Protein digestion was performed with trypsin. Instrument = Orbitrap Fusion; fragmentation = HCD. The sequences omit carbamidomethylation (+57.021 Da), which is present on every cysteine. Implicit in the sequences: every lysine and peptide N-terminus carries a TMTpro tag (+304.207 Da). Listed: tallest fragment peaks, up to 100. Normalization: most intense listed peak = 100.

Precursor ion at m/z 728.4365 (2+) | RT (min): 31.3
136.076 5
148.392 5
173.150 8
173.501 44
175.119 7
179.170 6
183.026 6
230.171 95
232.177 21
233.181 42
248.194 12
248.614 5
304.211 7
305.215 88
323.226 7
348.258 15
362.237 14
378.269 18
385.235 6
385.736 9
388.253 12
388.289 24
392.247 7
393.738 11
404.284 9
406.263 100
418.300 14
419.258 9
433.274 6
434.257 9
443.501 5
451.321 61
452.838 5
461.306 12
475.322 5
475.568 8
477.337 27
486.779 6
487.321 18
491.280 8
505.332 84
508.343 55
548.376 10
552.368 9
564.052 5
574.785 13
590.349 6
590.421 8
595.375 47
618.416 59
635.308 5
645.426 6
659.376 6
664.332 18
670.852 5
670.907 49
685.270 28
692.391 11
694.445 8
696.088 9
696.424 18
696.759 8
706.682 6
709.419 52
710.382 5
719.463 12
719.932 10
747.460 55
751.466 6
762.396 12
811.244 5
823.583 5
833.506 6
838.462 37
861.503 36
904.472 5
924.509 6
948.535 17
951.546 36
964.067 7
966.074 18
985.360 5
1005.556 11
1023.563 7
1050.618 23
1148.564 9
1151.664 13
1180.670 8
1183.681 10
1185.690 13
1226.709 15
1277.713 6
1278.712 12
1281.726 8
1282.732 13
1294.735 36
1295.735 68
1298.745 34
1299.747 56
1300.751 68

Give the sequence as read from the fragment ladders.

The precursor at m/z 728.4365, charge 2+, has a neutral mass of 1454.858 Da.

y series | from C-terminus | start H2O + H+ (19.018):
y1 451.321: +432.303 = K(+304.21)
y2 508.343: +57.022 = G
y3 595.375: +87.032 = S
y4 709.419: +114.044 = N
y5 838.462: +129.043 = E
y6 951.546: +113.084 = L/I
y7 1050.618: +99.072 = V
From the last y ion up to MH+: 405.25 = T with the terminal +304.21

b series, read from the N-terminus, beginning at a proton (1.007):
b1 406.263: +405.256 = T with the terminal +304.21
b2 505.332: +99.069 = V
b3 618.416: +113.084 = L/I
b4 747.460: +129.044 = E
b5 861.503: +114.043 = N
b6 948.535: +87.032 = S
b7 1005.556: +57.021 = G
Step from the last b ion to MH+ less water: 432.30 = K(+304.21)

The peptide that matches is TVLENSGK, with a calculated mass of 1454.859 Da. The mass differences alone cannot distinguish L from I.

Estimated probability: 0.99
Ion assignments:
- whole tag, 305.215
- a1, 378.269
- b1, 406.263
- y1, 451.321
- a2, 477.337
- b2-H2O, 487.321
- b2, 505.332
- y2, 508.343
- a3, 590.421
- y3, 595.375
- b3, 618.416
- y4-NH3, 692.391
- y4, 709.419
- a4, 719.463
- p-NH3 2+, 719.932
- b4, 747.460
- a5, 833.506
- y5, 838.462
- b5, 861.503
- b6, 948.535
- y6, 951.546
- b7, 1005.556
- y7, 1050.618